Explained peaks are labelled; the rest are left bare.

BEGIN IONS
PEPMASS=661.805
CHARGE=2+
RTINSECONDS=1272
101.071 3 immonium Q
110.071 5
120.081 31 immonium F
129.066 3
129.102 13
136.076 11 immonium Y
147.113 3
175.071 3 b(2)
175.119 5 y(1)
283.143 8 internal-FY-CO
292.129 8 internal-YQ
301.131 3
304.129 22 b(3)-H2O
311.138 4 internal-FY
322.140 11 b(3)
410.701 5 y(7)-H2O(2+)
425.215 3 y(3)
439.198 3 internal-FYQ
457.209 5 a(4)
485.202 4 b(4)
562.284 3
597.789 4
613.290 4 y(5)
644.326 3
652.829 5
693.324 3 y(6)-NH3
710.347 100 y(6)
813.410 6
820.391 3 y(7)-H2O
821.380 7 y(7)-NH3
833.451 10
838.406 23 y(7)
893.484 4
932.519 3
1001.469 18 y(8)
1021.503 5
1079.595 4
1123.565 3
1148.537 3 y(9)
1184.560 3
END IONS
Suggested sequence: SSFYQPSTSYR
Match confidence: 0.99
Could also be: none found
Theoretical neutral mass: 1321.5939 Da
Bonds covered: 7 of 10
Protein match: Uncharacterized protein (Amuc_0364, B2UMZ7)
Taxon: Akkermansia muciniphila
Residues the ladder does not order: S7-T8, S9-Y10

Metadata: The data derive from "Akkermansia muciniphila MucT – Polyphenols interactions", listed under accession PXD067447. This sample is of Akkermansia muciniphila ATCC BAA-835 origin. The sample: strain: MucT (ATCC BAA-835); material: cells; medium: basal medium; treatment: vehicle control; time: 12 h. The sample was digested using trypsin. Spectra were acquired by HCD fragmentation; the instrument was Orbitrap Exploris 480.